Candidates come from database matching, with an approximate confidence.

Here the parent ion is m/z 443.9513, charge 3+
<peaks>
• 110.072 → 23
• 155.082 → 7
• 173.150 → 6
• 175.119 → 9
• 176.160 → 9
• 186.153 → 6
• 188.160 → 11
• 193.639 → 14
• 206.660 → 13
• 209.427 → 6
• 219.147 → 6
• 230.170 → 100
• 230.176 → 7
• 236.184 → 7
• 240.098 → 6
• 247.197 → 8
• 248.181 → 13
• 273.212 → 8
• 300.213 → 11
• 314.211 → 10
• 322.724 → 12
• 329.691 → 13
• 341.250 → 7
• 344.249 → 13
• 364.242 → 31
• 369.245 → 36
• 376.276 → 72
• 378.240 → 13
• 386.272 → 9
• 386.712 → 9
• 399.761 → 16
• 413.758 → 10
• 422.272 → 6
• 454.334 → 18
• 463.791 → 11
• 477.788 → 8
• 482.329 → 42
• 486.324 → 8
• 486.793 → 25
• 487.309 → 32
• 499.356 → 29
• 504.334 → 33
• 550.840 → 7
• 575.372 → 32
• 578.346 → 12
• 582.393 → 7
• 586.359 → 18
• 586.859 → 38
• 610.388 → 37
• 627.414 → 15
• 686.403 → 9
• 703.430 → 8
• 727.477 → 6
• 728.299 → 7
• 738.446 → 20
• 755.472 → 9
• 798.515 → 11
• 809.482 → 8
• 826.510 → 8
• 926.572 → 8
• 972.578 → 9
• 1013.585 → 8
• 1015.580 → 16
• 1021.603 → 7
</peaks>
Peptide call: (+229.16)-RLQQAQK(+229.16)
Posterior probability: 0.99
Mods: a TMT 6/10/11-plex tag on the N-terminus and a TMT 6/10/11-plex tag on K7; Elemental formula: C52[13C]8H106N16[15N]2O15; Theoretical neutral mass: 1328.8294 Da; Mass error: +2.0 ppm; Neutral mass: 1328.832 Da; Stretches of unproven order: none
Assigned peaks: 376.276 [y1], 504.334 [y2], 575.372 [y3], 703.430 [y4], 386.272 [b1], 193.639 [b1²⁺], 499.356 [b2], 627.414 [b3], 314.211 [b3²⁺], 755.472 [b4], 378.240 [b4²⁺], 826.510 [b5], 413.758 [b5²⁺], 477.788 [b6²⁺], 486.324 [y2-H2O], 487.309 [y2-NH3], 686.403 [y4-NH3], 482.329 [b2-NH3], 610.388 [b3-NH3], 738.446 [b4-NH3], 809.482 [b5-NH3], 727.477 [a4], 798.515 [a5], 230.170 [whole tag]

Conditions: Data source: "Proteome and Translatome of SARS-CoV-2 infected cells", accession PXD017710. Organism: Homo sapiens. Protease: trypsin. Fragmentation was carried out by HCD, with Q Exactive HF as the instrument.